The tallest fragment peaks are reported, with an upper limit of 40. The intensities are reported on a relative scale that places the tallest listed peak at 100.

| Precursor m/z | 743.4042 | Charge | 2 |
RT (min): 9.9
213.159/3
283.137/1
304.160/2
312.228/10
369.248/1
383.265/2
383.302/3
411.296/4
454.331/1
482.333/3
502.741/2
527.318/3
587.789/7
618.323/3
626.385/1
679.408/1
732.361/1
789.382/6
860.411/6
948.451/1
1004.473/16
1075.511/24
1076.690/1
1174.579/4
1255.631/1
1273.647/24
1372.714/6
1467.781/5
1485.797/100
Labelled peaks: 1485.80 (parent), 1273.65 (y13), 1075.51 (y11), 1004.47 (y10), 312.23 (b3), 587.79 (y12++), 860.41 (y8), 1372.71 (y14), 789.38 (y7), 411.30 (b4), 1174.58 (y12), 482.33 (b5), 618.32 (y5), 383.30 (a4), 213.16 (b2), 502.74 (y10++), 304.16 (y2), 626.39 (b7), 679.41 (b8-H2O), 732.36 (y6), 1255.63 (y13-H2O), 369.25 (int(VVVA))
Hits: {"LVVVAGSAGNGKEER": 0.99}
Modifications: none; Molecular formula: C62H108N20O22; Precursor error: -0.6 ppm; Explained intensity: 94%; Backbone bonds with an ion: 10 of 14; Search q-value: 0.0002; Protein: Prepilin-type N-terminal cleavage/methylation domain-containing protein (Amuc_1523, B2ULF7); Location: 199-213; Taxon: Akkermansia muciniphila; Measured neutral mass: 1484.794 Da

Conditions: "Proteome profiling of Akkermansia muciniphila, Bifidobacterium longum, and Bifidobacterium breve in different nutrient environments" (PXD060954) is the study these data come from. This one is from Akkermansia muciniphila ATCC BAA-835. Experimental condition: strain: ATCC BAA-835; treatment: monoculture; medium: BHI base medium; material: cell pellet; time: 24 h. Proteins were proteolysed with trypsin. The instrument was timsTOF Pro.